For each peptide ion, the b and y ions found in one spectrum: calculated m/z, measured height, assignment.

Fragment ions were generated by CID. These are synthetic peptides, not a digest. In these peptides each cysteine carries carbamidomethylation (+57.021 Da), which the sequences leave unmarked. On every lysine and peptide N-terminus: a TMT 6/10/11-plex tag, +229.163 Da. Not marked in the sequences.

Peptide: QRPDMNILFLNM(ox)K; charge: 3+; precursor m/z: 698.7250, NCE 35
(358.229,2) b(1)
(363.708,34) b(4)^2
(376.276,20) y(1)
(429.229,5) b(5)^2
(449.257,2) y(5)^2
(486.250,10) b(6)^2
(523.311,7) y(2)
(542.792,34) b(7)^2
(599.334,100) b(8)^2
(611.383,5) b(3)
(619.362,5) y(8)^2
(637.354,29) y(3)
(672.868,76) b(9)^2
(684.883,10) y(9)^2
(726.410,5) b(4)
(729.410,51) b(10)^2
(750.438,22) y(4)
(786.432,29) b(11)^2
(790.923,2) y(11)^2
(859.950,7) b(12)^2
(868.973,7) y(12)^2
(897.507,20) y(5)
(971.493,10) b(6)
(1010.591,5) y(6)
(1084.577,2) b(7)
(1197.661,10) b(8)
(1237.718,2) y(8)
(1344.730,2) b(9)
(1368.758,5) y(9)

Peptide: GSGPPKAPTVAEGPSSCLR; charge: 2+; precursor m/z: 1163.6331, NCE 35
(374.224,3) b(2)
(431.245,3) b(3)
(448.234,2) y(3)
(528.298,2) b(4)
(535.266,3) y(4)
(588.788,10) y(11)^2
(625.351,2) b(5)
(626.377,2) b(9)^2
(711.429,2) b(11)^2
(719.350,9) y(6)
(776.372,100) y(7)
(804.461,4) b(13)^2
(851.461,5) y(14)^2
(852.988,4) b(14)^2
(896.504,2) b(15)^2
(899.988,2) y(15)^2
(905.415,14) y(8)
(940.020,7) b(16)^2
(948.514,50) y(16)^2
(976.452,44) y(9)
(977.025,12) y(17)^2
(982.609,45) b(6)
(1020.035,5) b(17)^2
(1020.541,22) y(18)^2
(1053.646,69) b(7)
(1075.520,11) y(10)
(1076.577,24) b(18)^2
(1150.698,2) b(8)
(1176.568,2) y(11)
(1251.746,5) b(9)
(1273.620,72) y(12)
(1344.658,33) y(13)
(1350.815,20) b(10)
(1421.852,15) b(11)
(1550.894,73) b(12)
(1607.916,9) b(13)
(1701.916,4) y(14)
(1792.000,3) b(15)
(1798.968,9) y(15)
(1879.033,3) b(16)
(1896.021,12) y(16)
(1953.042,6) y(17)

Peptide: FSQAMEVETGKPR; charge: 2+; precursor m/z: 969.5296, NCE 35
(272.172,2) y(2)
(377.239,26) b(1)
(458.774,2) y(6)^2
(464.271,21) b(2)
(508.309,2) y(7)^2
(592.329,54) b(3)
(629.430,8) y(3)
(638.350,3) y(9)^2
(663.366,57) b(4)
(673.869,2) y(10)^2
(686.451,24) y(4)
(737.898,3) y(11)^2
(781.414,18) y(12)^2
(787.499,100) y(5)
(794.407,41) b(5)
(833.947,47) b(11)^2
(882.474,23) b(12)^2
(916.541,51) y(6)
(923.449,98) b(6)
(1015.610,78) y(7)
(1022.518,41) b(7)
(1144.652,38) y(8)
(1151.560,64) b(8)
(1252.608,10) b(9)
(1275.693,54) y(9)
(1309.630,7) b(10)
(1346.730,50) y(10)
(1474.789,14) y(11)
(1561.821,52) y(12)
(1666.887,15) b(11)
(1763.940,10) b(12)

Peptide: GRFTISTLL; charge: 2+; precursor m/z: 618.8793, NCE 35
(245.186,3) y(2)
(346.234,3) y(3)
(402.750,3) b(5)^2
(443.293,2) b(2)
(446.266,8) b(6)^2
(496.790,43) b(7)^2
(553.332,100) b(8)^2
(590.361,3) b(3)
(804.493,4) b(5)
(891.525,4) b(6)
(992.573,12) b(7)
(1105.657,3) b(8)

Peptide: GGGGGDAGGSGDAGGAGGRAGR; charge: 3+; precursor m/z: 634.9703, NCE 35
(230.143,2) y(4)^2
(287.192,2) b(1)
(303.178,3) y(3)
(344.213,1) b(2)
(351.194,3) y(8)^2
(379.704,5) y(9)^2
(401.235,1) b(3)
(415.223,100) y(10)^2
(458.256,2) b(4)
(472.736,3) y(11)^2
(501.247,2) y(12)^2
(515.278,2) b(5)
(544.763,3) y(13)^2
(573.322,4) y(6)
(601.785,3) y(15)^2
(630.304,17) b(6)
(701.380,6) y(8)
(758.402,6) y(9)
(800.867,2) b(19)^2
(808.860,2) y(21)^2
(815.385,3) b(9)
(829.439,3) y(10)
(864.896,5) b(21)^2
(902.417,1) b(10)
(1074.465,21) b(12)

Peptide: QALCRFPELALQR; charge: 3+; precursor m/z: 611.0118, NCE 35
(175.119,5) y(1)
(303.178,2) y(2)
(358.229,21) b(1)
(365.216,3) y(6)^2
(413.743,10) y(7)^2
(416.262,13) y(3)
(429.266,100) b(2)
(487.299,19) y(4)
(503.279,26) b(6)^2
(542.350,35) b(3)
(551.805,4) b(7)^2
(565.327,14) y(9)^2
(600.383,39) y(5)
(616.326,18) b(8)^2
(645.343,5) y(10)^2
(672.868,14) b(9)^2
(702.381,21) b(4)
(708.387,64) b(10)^2
(729.425,9) y(6)
(737.403,27) y(12)^2
(764.929,62) b(11)^2
(826.478,71) y(7)
(828.958,51) b(12)^2
(858.482,2) b(5)
(973.547,26) y(8)
(1231.646,1) b(8)
(1528.851,1) b(11)

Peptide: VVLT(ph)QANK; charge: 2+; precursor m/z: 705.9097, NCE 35
(329.239,31) b(1)
(376.276,28) y(1)
(428.307,29) b(2)
(435.718,5) y(5)^2
(490.319,27) y(2)
(492.260,3) y(6)^2
(541.391,35) b(3)
(561.356,30) y(3)
(689.414,100) y(4)
(722.405,2) b(4)
(850.464,2) b(5)
(870.428,8) y(5)
(921.501,13) b(6)
(983.512,13) y(6)
(1035.544,16) b(7)
(1082.581,17) y(7)

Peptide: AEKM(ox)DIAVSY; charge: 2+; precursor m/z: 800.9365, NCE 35
(430.250,4) b(2)
(525.289,56) b(5)^2
(581.831,15) b(6)^2
(617.349,56) b(7)^2
(667.330,100) y(6)
(710.400,33) b(9)^2

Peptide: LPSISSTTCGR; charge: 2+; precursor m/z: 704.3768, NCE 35
(343.254,31) b(1)
(440.307,1) b(2)
(527.339,2) b(3)
(533.253,2) y(10)^2
(594.266,2) y(5)
(640.423,6) b(4)
(681.298,4) y(6)
(727.455,3) b(5)
(768.331,7) y(7)
(814.487,2) b(6)
(881.415,3) y(8)
(915.535,2) b(7)
(968.447,3) y(9)
(1016.583,3) b(8)
(1065.499,100) y(10)
(1233.635,2) b(10)